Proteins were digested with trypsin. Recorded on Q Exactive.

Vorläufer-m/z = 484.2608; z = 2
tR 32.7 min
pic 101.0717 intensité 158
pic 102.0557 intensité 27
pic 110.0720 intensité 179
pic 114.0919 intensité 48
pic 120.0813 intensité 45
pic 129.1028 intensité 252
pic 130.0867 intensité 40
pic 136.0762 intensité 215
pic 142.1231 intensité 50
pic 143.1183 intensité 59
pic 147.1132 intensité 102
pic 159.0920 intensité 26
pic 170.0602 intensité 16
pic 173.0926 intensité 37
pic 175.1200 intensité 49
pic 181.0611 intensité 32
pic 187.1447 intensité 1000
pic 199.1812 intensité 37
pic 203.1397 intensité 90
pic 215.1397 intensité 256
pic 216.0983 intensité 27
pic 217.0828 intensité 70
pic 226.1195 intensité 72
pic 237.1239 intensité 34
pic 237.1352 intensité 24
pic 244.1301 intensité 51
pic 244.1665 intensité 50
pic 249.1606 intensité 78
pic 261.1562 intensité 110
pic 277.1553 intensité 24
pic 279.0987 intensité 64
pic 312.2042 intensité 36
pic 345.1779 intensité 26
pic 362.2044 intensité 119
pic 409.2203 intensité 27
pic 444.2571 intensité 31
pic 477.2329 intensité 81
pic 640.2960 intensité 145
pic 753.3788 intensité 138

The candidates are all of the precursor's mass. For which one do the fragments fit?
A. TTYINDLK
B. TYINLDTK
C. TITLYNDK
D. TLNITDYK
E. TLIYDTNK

Candidate E: TLIYDTNK.

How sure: confident, 98%
Marked peaks:
  147.1132 y1
  261.1562 y2
  362.2044 y3
  477.2329 y4
  640.2960 y5
  753.3788 y6
  215.1397 b2
  129.1028 y1-H2O
  130.0867 y1-NH3
  244.1301 y2-NH3
  345.1779 y3-NH3
  187.1447 a2
  216.0983 internal TN
  217.0828 internal DT
  249.1606 internal IY-CO
  277.1553 internal IY
  279.0987 internal YD
  136.0762 imm Y